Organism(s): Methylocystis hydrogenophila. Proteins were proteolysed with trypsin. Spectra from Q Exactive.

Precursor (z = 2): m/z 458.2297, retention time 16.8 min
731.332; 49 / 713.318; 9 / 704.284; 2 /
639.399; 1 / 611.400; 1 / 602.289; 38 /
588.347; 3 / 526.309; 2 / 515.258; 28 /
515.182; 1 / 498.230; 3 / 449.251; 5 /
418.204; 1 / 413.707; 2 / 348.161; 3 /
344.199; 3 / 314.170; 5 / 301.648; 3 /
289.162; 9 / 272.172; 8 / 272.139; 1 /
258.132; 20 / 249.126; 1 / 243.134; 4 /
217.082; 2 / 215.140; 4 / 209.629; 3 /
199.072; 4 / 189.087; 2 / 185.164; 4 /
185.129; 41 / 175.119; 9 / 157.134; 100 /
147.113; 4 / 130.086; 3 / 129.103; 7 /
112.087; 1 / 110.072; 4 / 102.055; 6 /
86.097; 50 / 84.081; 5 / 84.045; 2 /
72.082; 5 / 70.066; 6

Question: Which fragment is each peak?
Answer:
175.12	y1 +R
289.16	y2 +N
418.20	y3 +E
515.26	y4 +P
258.13	y4²⁺
602.29	y5 +S
301.65	y5²⁺
731.33	y6 +E
185.13	b2 +AL
314.17	b3 +E
498.23	y4-NH3
249.13	y4-H2O²⁺
713.32	y6-H2O
413.71	y7-H2O²⁺
157.13	a2
189.09	internal ES-CO
199.07	internal ES-H2O
215.14	internal LE-CO
217.08	internal ES
243.13	internal LE
70.07	imm P
84.05	imm E-H2O
86.10	imm L/I
102.06	imm E
112.09	imm R-NH3

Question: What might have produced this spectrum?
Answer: ALESPENR
Assignment confidence: 99%
Alternative assignments: none close

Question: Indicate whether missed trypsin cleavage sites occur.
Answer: None.

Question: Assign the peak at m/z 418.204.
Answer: The ion at m/z 418.204 is y3, corresponding to the last 3 residues (ENR), charge 1+.

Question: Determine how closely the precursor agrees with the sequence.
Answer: Theoretical m/z 458.2302; mass error -1.0 ppm.

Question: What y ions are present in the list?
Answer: y1, y2, y3, y4, y5 and y6.